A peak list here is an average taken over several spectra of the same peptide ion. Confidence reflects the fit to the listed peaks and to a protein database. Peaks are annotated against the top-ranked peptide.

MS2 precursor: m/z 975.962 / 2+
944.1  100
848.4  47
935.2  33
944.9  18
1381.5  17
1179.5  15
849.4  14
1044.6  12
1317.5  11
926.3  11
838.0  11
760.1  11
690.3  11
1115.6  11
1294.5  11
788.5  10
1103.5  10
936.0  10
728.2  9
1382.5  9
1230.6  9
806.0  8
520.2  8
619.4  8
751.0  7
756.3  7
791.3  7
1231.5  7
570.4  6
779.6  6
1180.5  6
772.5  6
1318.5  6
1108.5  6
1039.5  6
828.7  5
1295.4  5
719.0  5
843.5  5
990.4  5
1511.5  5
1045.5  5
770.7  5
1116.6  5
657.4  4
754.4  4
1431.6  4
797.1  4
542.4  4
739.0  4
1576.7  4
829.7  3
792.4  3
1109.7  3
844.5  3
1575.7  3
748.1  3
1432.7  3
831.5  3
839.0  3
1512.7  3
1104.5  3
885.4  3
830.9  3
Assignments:
y4: 520.2
y5: 619.4
y6: 690.3
y7: 791.3
y8: 848.4
y10: 1108.5
y11: 1179.5
y12: 1294.5
y13: 1381.5
y14(2+): 760.1
y15: 1575.7
y15(2+): 788.5
y16(2+): 838.0
b5: 570.4
b6: 657.4
b8: 843.5
b9: 990.4
b10: 1103.5
b14: 1431.6
b7-H2O: 754.4
a5: 542.4
y7 isotope: 792.4
b8 isotope: 844.5
y8 isotope: 849.4
b10 isotope: 1104.5
y10 isotope: 1109.7
y11 isotope: 1180.5
y12 isotope: 1295.4
y13 isotope: 1382.5
b14 isotope: 1432.7
y15 isotope: 1576.7
Leading candidate: YLVGHSDAM[Oxidation]IGTAVC[Carbamidomethyl]NAR
P(correct): 99%
Elemental formula: C81H131N25O27S2 | Theoretical neutral mass: 1949.9088 Da | Share of listed intensity explained: 44% | Bond coverage: 13 of 17 | Protein match: Cystathionine beta-lyase MetC (metC, P06721) | Residues: 211-228 | Species: Escherichia coli | Residues the ladder does not order: Y1-L2, C15-R18

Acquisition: The specimen is from Escherichia coli. Fragmented using CID. Fragments were measured at unit resolution, so match them within 0.5 m/z.